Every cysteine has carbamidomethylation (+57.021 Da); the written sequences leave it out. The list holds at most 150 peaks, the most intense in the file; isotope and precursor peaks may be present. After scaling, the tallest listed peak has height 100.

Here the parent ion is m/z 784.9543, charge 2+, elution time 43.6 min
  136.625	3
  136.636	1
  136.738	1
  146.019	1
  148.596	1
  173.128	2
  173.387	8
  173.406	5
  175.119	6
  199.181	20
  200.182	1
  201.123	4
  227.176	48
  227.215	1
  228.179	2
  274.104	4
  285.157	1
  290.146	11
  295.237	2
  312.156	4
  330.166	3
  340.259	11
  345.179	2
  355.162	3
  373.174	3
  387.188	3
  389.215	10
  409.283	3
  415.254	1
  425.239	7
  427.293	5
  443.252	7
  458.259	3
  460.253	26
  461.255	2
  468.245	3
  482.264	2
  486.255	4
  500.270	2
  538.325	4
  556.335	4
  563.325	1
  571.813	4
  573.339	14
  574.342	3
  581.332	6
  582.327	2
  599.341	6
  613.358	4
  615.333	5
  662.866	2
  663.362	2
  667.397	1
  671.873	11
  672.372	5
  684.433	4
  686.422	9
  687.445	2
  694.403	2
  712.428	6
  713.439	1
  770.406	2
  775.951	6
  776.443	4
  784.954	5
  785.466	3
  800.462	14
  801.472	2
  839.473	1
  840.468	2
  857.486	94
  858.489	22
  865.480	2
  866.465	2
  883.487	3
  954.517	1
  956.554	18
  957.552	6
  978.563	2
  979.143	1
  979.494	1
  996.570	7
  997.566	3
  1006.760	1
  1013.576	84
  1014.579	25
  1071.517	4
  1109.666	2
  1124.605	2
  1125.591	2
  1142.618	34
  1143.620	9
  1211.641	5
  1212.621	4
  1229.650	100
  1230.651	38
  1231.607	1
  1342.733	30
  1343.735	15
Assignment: LLISEGVGNLIAVDR
P(correct): 0.99
Chemical formula: C69H121N19O22
Theoretical neutral mass: 1567.8934 Da
Share of listed intensity explained: 90%
From protein: NAD-dependent malic enzyme (FEAC_08740, A0A0D8FVY8)
Location: 278-292
Protein's organism: Ferrimicrobium acidiphilum
Measured neutral mass: 1567.894 Da
Residues the ladder does not order: none
Peaks accounted for: int IS-CO 173.128 | y1 175.119 | a2 199.181 | a2 M+1 200.182 | int IS 201.123 | b2 227.176 | b2 M+1 228.179 | int SEG 274.104 | int GNL 285.157 | y2 290.146 | int ISE-H2O 312.156 | int ISE 330.166 | b3 340.259 | int SEGV 373.174 | int ISEG 387.188 | y3 389.215 | b4-H2O 409.283 | b4 427.293 | int LISE 443.252 | y4 460.253 | y4 M+1 461.255 | b5-H2O 538.325 | b5 556.335 | y11++ 571.813 | y5 573.339 | y5 M+1 574.342 | b6 613.358 | y12++ 615.333 | y13-H2O++ 662.866 | y13-H2O++ M+1 663.362 | y13++ 671.873 | y13++ M+1 672.372 | a7 684.433 | y6 686.422 | b7 712.428 | precursor-H2O++ 775.951 | precursor-NH3++ 776.443 | precursor++ 784.954 | y7 800.462 | y7 M+1 801.472 | y8-H2O 839.473 | y8-NH3 840.468 | y8 857.486 | y8 M+1 858.489 | b9-H2O 865.480 | b9-NH3 866.465 | b9 883.487 | y9 956.554 | y9 M+1 957.552 | b10-H2O 978.563 | b10 996.570 | b10 M+1 997.566 | y10 1013.576 | y10 M+1 1014.579 | b11 1109.666 | y11-H2O 1124.605 | y11-NH3 1125.591 | y11 1142.618 | y11 M+1 1143.620 | y12-H2O 1211.641 | y12-NH3 1212.621 | y12 1229.650 | y12 M+1 1230.651 | y13 1342.733 | y13 M+1 1343.735

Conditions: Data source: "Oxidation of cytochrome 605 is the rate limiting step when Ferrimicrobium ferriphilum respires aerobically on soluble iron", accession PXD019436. Sample from Ferrimicrobium acidiphilum DSM 19497. Recorded for this sample: run type: fraction series; strain: DSM 19497; material: cells; fraction: basic reverse phase fraction 02. The protease here was trypsin. Precursors were fragmented using HCD; instrument: Orbitrap Fusion.